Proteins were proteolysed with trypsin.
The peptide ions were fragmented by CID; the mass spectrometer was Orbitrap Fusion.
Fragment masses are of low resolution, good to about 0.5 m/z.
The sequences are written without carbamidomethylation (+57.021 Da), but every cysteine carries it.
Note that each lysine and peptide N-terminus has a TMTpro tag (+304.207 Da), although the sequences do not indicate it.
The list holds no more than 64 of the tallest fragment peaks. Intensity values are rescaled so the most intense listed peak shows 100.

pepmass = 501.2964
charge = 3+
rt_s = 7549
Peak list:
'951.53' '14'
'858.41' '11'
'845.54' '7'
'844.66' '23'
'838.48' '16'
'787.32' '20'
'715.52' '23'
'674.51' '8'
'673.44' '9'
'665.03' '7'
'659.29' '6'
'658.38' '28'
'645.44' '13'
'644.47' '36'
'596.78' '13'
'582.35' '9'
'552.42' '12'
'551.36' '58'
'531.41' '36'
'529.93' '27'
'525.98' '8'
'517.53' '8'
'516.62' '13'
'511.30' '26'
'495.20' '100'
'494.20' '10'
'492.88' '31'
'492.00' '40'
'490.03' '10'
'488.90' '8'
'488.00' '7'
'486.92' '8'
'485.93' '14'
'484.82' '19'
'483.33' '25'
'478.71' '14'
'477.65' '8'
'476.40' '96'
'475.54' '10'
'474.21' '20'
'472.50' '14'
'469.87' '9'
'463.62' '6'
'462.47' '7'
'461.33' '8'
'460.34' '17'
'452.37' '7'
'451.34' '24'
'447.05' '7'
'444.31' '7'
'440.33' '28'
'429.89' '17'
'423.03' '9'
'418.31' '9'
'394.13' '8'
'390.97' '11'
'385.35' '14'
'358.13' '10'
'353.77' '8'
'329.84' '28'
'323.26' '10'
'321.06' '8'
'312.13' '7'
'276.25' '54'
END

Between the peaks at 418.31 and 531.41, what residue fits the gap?
The two peaks differ by 113.10; this matches leucine or isoleucine (L/I), residue mass 113.08.

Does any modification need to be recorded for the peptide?
No, none to report.

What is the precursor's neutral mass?
It comes to 1500.867 Da, via (m/z − 1.00728) × 3.

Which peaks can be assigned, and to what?
312.13 is y2 | 440.33 is y3 | 511.30 is y4 | 658.38 is y5 | 329.84 is y5 2+ | 787.32 is y6 | 394.13 is y6 2+ | 858.41 is y7 | 429.89 is y7 2+ | 418.31 is b1 | 531.41 is b2 | 644.47 is b3 | 715.52 is b4 | 844.66 is b5 | 423.03 is b5 2+ | 495.20 is precursor-H2O 3+ | 645.44 is b3 isotope | 659.29 is y5 isotope | 845.54 is b5 isotope

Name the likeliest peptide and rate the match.
LLLAEFAQHR 99%

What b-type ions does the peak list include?
b1, b2, b3, b4 and b5.

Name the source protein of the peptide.
BLOC-2 complex member HPS6 (HPS6, Q86YV9), residues 673 to 682.

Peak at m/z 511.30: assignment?
The ion at m/z 511.30 is y4, corresponding to the last 4 residues (AQHR), charge 1+.

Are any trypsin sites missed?
None were missed.